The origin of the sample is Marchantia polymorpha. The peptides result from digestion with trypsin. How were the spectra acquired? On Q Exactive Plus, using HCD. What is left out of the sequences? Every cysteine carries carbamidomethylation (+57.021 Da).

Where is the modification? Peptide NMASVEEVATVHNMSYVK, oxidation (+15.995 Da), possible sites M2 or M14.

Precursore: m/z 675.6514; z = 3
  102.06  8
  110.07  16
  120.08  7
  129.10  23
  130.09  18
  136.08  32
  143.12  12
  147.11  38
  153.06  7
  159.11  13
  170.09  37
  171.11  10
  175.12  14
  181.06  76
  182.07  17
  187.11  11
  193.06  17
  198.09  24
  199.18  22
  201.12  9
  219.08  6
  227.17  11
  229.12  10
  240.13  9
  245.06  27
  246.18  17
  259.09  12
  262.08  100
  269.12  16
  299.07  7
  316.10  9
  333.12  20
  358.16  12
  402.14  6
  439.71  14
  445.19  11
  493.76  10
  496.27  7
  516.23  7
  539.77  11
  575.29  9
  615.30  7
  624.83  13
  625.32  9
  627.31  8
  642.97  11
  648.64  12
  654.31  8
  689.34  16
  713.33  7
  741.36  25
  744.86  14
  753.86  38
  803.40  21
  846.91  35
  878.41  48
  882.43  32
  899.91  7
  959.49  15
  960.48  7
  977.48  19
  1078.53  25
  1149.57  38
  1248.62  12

The site that agrees with b2 at 262.08, y13++ at 753.86 and y7 at 878.41 is M2 and not M14. Answer: M2 (NM[Oxidation]ASVEEVATVHNMSYVK).

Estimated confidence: 0.99
Identified fragments: y1 at 147.11; y2 at 246.18; y4 at 496.27; y5 at 627.31; y6 at 741.36; y7 at 878.41; y7++ at 439.71; y8 at 977.48; y9 at 1078.53; y9++ at 539.77; y10 at 1149.57; y10++ at 575.29; y11++ at 624.83; y12++ at 689.34; y13++ at 753.86; y14++ at 803.40; y15++ at 846.91; y16++ at 882.43; b2 at 262.08; b3 at 333.12; y1-H2O at 129.10; y1-NH3 at 130.09; y13-H2O++ at 744.86; b2-CH4SO at 198.09; b2-NH3 at 245.06; b3-CH4SO at 269.12; b3-NH3 at 316.10; b4-H2O at 402.14; internal VA-CO at 143.12; internal SV-CO at 159.11; internal VA at 171.11; internal SV at 187.11; internal TV at 201.12; internal M[Oxidation]A at 219.08; internal VE at 229.12; internal EE at 259.09; internal VEE at 358.16; internal SVEE at 445.19; immonium E at 102.06; immonium H at 110.07; immonium Y at 136.08